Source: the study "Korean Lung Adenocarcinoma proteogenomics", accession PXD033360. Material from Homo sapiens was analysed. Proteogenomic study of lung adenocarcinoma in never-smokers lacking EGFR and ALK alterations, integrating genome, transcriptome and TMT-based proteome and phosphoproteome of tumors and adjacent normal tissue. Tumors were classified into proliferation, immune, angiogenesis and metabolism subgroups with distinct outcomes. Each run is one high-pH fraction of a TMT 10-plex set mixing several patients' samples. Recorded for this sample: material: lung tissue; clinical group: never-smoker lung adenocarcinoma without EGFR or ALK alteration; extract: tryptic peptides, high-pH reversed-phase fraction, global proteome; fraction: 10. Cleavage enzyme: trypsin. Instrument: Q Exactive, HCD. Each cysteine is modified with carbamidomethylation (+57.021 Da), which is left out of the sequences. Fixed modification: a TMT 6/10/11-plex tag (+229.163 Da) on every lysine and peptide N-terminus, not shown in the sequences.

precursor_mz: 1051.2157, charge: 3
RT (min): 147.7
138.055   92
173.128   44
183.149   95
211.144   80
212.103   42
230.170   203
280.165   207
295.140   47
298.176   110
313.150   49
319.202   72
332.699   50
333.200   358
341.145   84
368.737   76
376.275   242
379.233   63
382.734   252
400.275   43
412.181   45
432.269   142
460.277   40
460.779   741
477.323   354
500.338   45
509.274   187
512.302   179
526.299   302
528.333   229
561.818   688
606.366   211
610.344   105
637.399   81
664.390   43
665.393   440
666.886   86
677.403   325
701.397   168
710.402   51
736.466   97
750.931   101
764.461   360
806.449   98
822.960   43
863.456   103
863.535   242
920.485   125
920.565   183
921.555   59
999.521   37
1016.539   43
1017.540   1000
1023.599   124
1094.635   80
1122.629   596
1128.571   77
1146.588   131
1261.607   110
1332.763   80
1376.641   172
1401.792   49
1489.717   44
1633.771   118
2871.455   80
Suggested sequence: LGQHVVGMAPLSVGSLDDEPGGEAETK 0.99
Modified residues: only the fixed ones; Elemental formula: C130[13C]8H225N33[15N]2O46S; Mass error: -0.6 ppm; Explained intensity: 88%; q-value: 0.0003; From protein: Elongation factor Ts, mitochondrial (TSFM, P43897); Protein positions: 256-282; Organism: Homo sapiens; Neutral mass: 3150.625 Da; Order not fixed by the main ion series: L1-G2, G14-S15
Explained peaks:
183.149 internal PL-CO
211.144 internal PL
212.103 internal PGG
230.170 tag ion
280.165 internal PLS-H2O
298.176 internal PLS
333.200 b4 2+
341.145 internal EPGG
376.275 y1
382.734 b5 2+
400.275 b2
412.181 internal PGGEA
432.269 b6 2+
460.779 b7 2+
477.323 y2
500.338 a3
509.274 y8 2+
526.299 b8 2+
528.333 b3
561.818 b9 2+
606.366 y3
610.344 b10 2+
637.399 a4
665.393 b4
666.886 b11 2+
677.403 y4
701.397 b12-H2O 2+
710.402 b12 2+
736.466 a5
750.931 b13-H2O 2+
764.461 b5
806.449 y5
822.960 b15-H2O 2+
863.535 b6
920.485 y7
999.521 y8-H2O
1017.540 y8
1094.635 a9
1122.629 b9
1128.571 y9-H2O
1146.588 y9
1261.607 y10
1332.763 b11
1376.641 y11
1401.792 b12-H2O
1489.717 y12
1633.771 y14